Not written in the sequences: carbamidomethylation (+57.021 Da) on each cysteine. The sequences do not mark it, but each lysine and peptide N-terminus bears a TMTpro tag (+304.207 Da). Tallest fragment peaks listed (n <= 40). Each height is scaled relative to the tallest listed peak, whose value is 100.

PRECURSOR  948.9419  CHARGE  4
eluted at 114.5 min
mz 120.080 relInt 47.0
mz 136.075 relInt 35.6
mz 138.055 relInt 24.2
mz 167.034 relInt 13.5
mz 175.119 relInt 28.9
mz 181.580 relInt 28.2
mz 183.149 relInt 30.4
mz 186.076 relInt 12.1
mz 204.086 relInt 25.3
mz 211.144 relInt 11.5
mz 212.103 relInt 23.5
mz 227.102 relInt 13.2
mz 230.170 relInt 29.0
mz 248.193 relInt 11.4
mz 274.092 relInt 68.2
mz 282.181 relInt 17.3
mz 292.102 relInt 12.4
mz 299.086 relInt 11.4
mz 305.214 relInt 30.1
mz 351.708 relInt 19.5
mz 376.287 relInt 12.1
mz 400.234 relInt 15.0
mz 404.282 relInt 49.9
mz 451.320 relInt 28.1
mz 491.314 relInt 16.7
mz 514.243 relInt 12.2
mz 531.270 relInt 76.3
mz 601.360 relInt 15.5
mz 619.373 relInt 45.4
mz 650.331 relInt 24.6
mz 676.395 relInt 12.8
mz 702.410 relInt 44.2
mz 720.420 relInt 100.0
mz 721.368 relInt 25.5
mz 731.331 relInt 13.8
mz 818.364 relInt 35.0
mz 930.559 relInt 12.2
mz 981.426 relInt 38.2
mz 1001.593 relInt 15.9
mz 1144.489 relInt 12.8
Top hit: VSQTPIAAGTGPNFSLSDLESSSYYSMS[Phospho]PGAMR, probability 0.85
Molecular formula: C154[13C]7H252N39[15N]2O58PS2; Bond coverage: 8 of 32; Taxon: Mus musculus; Neutral mass: 3791.738 Da
Fragment ions:
b4: 720.420
y5: 531.270
b1: 404.282
F immonium: 120.080
b3: 619.373
b4-H2O: 702.410
y9-H3PO4: 981.426
Y immonium: 136.075
y8-H3PO4: 818.364
internal-PI-CO: 183.149
tag ion: 305.214
y1: 175.119
internal-PN: 212.103
internal-PIA: 282.181
b2: 491.314
b7: 1001.593
b3-H2O: 601.360
y7-H3PO4: 731.331
y10-H3PO4: 1144.489
b6: 930.559
y5-NH3: 514.243
a1: 376.287
internal-PI: 211.144

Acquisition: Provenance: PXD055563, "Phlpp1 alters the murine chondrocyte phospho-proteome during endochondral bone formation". Organism: Mus musculus. Experimental condition: material: chondrocytes; extract: phosphopeptide enriched (Fe-NTA); fraction: 12. The digest was prepared with trypsin. Analysis was carried out on Orbitrap Fusion Lumos.